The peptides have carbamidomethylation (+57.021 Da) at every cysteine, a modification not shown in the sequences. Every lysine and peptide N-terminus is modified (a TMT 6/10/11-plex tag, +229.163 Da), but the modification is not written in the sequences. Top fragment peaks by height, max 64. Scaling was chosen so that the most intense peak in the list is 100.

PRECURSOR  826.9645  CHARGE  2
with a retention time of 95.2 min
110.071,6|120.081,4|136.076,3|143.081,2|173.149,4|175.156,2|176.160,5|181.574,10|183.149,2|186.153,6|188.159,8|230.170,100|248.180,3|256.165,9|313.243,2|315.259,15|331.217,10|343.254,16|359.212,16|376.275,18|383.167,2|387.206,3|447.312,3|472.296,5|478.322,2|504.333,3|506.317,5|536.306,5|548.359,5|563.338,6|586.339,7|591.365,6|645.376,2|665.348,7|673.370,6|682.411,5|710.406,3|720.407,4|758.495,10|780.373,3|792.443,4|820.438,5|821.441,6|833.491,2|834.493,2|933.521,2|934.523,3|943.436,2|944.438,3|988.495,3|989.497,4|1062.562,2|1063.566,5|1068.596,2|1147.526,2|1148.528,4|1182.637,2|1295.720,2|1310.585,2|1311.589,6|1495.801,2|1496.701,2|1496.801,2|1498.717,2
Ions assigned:
ion	m/z
y1 +K	376.275
y2 +Q	504.333
y3 +S	591.365
y4 +E	720.407
y5 +L	833.491
b1 +E	359.212
b2 +L	472.296
b3 +N	586.339
b4 +S	673.370
b5 +F	820.438
b6 +L	933.521
b7 +E	1062.562
a1	331.217
a4	645.376
a5	792.443
F immonium	120.081
intact tag	230.170
Proposed peptides:
1. ELNSFLESQK - 99%
PTMs: only the fixed ones; Theoretical neutral mass: 1651.9187 Da; Matched intensity: 49%; Protein match: Serine/threonine-protein kinase TAO1 (Taok1, Q5F2E8); Residues: 547-556; Order not shown by the fragments: none
Likely interfering peptide: IYGFYDECK (2+, m/z 826.92): b2 506.317, y2 536.306, b3 563.338, y3 665.348, b4 710.406, y4 780.373, y5 943.436, b6 988.495, y7 1147.526, y8 1310.585

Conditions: Source species: Mus musculus. The digest was prepared with trypsin. Precursors were fragmented using HCD; instrument: Orbitrap Eclipse.